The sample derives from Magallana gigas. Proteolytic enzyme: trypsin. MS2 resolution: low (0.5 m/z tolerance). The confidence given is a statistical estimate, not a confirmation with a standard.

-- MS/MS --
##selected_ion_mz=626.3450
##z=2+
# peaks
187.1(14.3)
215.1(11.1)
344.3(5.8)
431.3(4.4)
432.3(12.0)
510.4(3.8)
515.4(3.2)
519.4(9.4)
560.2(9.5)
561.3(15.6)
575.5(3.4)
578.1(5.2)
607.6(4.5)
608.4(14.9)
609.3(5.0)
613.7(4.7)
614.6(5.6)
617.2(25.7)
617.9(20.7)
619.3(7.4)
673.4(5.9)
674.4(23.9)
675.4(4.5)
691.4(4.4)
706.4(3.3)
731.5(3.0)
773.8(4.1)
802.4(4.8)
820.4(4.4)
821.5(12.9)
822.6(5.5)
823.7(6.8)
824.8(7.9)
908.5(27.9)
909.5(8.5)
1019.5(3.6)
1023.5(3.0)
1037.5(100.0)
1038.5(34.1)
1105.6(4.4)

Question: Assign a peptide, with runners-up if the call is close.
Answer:
  TIESFLETLAK (prob. 99%)

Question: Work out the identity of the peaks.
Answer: 1037.5 [y9], 1038.5 [y9 13C], 908.5 [y8], 617.2 [p-H2O^2+], 674.4 [y6], 561.3 [y5], 187.1 [a2], 821.5 [y7], 432.3 [y4], 215.1 [b2], 560.2 [b5-H2O], 519.4 [y9^2+], 909.5 [y8 13C], 673.4 [b6-H2O], 344.3 [b3], 822.6 [y7 13C], 578.1 [b5], 802.4 [b7-H2O], 675.4 [y6 13C], 431.3 [b4], 820.4 [b7], 691.4 [b6], 1105.6 [b10], 1019.5 [y9-H2O]

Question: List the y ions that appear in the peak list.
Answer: y4, y5, y6, y7, y8 and y9.

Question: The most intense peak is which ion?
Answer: m/z: 1037.5 | Ion: y9 | Description: the last 9 residues (ESFLETLAK), charge 1+

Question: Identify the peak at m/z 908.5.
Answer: The ion observed at m/z 908.5 is y8. It represents the last 8 residues (SFLETLAK), charge 1+.

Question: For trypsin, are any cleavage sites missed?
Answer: Count: 0.